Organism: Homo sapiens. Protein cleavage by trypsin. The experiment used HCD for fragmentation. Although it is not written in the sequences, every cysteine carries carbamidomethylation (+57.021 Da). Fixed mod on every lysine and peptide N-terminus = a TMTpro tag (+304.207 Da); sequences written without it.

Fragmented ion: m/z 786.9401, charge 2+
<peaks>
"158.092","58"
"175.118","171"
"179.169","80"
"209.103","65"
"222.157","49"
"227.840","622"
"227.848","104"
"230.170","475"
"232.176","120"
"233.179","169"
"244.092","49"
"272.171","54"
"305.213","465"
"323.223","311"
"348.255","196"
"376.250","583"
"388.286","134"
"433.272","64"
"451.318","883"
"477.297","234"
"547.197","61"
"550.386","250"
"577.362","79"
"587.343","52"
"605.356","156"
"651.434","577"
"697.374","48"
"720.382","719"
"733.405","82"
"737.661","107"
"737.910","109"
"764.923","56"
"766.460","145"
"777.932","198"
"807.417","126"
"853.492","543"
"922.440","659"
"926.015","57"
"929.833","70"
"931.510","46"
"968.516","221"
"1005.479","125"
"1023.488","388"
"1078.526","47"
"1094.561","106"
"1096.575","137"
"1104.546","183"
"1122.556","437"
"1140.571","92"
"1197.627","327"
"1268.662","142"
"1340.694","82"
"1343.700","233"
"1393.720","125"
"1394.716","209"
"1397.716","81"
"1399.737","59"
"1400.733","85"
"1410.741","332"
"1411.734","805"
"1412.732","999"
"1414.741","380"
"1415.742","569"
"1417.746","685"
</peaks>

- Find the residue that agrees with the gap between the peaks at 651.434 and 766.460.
  The match is aspartate (D): gap 115.026, residue mass 115.027.

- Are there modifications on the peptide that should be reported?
  The answer is no.

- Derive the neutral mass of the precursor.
  That works out to 1571.866 Da: (m/z − 1.00728) × 2.

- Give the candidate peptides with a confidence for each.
  ATQDSDTVK
Match confidence: 99%

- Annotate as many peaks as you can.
  244.09 internal QD, 305.21 tag ion, 348.26 a1, 376.25 b1, 451.32 y1, 477.30 b2, 550.39 y2, 577.36 a3, 587.34 b3-18, 605.36 b3, 651.43 y3, 720.38 b4, 766.46 y4, 777.93 precursor-18(2+), 807.42 b5, 853.49 y5, 922.44 b6, 968.52 y6, 1005.48 b7-18, 1023.49 b7, 1094.56 a8, 1096.58 y7, 1104.55 b8-18, 1122.56 b8, 1197.63 y8

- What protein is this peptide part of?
  Torsin-1A-interacting protein 1 (TOR1AIP1, Q5JTV8), residues 450 to 458.

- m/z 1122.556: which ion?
  m/z 1122.556 is assigned as b8, that is, the first 8 residues (ATQDSDTV), charge 1+.